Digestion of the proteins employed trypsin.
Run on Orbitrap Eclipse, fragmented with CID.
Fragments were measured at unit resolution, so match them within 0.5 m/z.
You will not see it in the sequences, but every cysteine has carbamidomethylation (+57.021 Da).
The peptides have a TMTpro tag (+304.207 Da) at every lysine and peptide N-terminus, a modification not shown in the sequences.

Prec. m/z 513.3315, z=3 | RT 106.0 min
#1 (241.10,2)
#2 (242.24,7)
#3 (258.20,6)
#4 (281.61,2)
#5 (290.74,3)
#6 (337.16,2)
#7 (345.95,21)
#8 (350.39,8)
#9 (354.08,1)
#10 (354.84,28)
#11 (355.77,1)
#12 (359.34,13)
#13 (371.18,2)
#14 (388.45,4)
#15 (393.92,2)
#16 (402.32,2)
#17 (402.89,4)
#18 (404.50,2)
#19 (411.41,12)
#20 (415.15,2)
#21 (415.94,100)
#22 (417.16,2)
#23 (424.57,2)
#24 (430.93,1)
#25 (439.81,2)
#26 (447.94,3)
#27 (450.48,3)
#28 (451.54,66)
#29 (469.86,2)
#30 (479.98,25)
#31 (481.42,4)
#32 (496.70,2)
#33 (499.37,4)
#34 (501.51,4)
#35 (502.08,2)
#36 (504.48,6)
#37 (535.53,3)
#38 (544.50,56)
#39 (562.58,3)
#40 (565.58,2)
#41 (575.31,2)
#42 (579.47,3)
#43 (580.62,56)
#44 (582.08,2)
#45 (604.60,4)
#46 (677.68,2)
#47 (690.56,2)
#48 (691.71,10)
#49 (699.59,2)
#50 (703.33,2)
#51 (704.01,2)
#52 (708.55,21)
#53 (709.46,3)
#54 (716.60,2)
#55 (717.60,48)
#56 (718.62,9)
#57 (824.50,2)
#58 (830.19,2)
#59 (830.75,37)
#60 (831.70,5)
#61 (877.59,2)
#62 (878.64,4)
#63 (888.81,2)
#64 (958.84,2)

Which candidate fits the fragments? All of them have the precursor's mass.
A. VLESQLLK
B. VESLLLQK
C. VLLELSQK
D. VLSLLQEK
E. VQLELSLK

Candidate D. Matched b and y ions by option: 4 for A, 4 for B, 3 for C, 11 for D and 2 for E.

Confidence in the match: almost certain, 99%
Assignments: 451.54 [y_1], 580.62 [y_2], 708.55 [y_3], 354.84 [y_3²⁺], 411.41 [y_4²⁺], 404.50 [b_1], 604.60 [b_3], 717.60 [b_4], 359.34 [b_4²⁺], 830.75 [b_5], 415.94 [b_5²⁺], 958.84 [b_6], 479.98 [b_6²⁺], 544.50 [b_7²⁺], 562.58 [y_2-H2O], 690.56 [y_3-H2O], 691.71 [y_3-NH3], 699.59 [b_4-H2O], 709.46 [y_3+i], 718.62 [b_4+i], 831.70 [b_5+i]